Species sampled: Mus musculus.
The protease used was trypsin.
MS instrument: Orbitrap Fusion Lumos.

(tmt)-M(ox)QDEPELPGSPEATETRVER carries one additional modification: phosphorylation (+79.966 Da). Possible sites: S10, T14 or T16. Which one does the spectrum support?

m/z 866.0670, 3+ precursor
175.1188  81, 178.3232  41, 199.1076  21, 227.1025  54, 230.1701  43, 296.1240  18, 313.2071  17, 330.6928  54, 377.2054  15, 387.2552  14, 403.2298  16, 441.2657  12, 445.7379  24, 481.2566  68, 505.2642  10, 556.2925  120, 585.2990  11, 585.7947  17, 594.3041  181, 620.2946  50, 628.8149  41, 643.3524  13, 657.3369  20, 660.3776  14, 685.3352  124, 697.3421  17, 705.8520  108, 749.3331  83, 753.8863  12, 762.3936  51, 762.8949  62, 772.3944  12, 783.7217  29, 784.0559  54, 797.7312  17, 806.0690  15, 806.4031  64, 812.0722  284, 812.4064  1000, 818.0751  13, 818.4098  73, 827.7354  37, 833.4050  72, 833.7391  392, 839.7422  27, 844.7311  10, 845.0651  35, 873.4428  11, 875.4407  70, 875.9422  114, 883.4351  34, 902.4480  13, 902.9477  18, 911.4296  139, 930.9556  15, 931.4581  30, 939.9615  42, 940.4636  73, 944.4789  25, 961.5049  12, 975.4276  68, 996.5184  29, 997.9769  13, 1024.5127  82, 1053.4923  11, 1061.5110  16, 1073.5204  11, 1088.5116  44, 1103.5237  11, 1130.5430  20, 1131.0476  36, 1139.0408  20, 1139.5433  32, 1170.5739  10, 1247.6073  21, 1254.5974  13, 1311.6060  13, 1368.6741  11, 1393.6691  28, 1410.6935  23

There is a fit between y7(2+) at 445.7379, y8(2+) at 481.2566 and y10(2+) at 594.3041 and S10, and none between y7(2+) at 445.7379, y8(2+) at 481.2566 and y10(2+) at 594.3041 and T14. The fragment evidence, y5(2+) at 330.6928, y8(2+) at 481.2566 and y10(2+) at 594.3041, agrees with S10 but not with T16. The modified residue is S10: (tmt)-M(ox)QDEPELPGS(ph)PEATETRVER.

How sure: very strong, 99%
Assignments: 175.1188: y1 | 230.1701: whole tag | 330.6928: y5(2+) | 377.2054: b1 | 403.2298: y3 | 441.2657: b2-CH4SO | 445.7379: y7(2+) | 481.2566: y8(2+) | 505.2642: b2 | 556.2925: b3-CH4SO | 585.2990: y10-H2O(2+) | 585.7947: y10-NH3(2+) | 594.3041: y10(2+) | 620.2946: b3 | 628.8149: y11-H3PO4(2+) | 643.3524: y5-NH3 | 660.3776: y5 | 685.3352: b4-CH4SO | 705.8520: y13-H3PO4(2+) | 749.3331: b4 | 762.3936: y14-H3PO4(2+) | 762.8949: y14-H3PO4(2+) iso1 | 772.3944: y6-NH3 | 833.4050: prec-H3PO4(3+) | 844.7311: prec-CH4SO(3+) | 873.4428: y7-NH3 | 875.4407: y16-H3PO4(2+) | 875.9422: y16-H3PO4(2+) iso1 | 911.4296: b6-CH4SO | 939.9615: y17-H3PO4(2+) | 940.4636: y17-H3PO4(2+) iso1 | 944.4789: y8-NH3 | 961.5049: y8 | 975.4276: b6 | 1024.5127: b7-CH4SO | 1061.5110: y19-H3PO4(2+) | 1073.5204: y9-NH3 | 1088.5116: b7 | 1170.5739: y10-NH3 | 1311.6060: b10-H3PO4 | 1410.6935: y13-H3PO4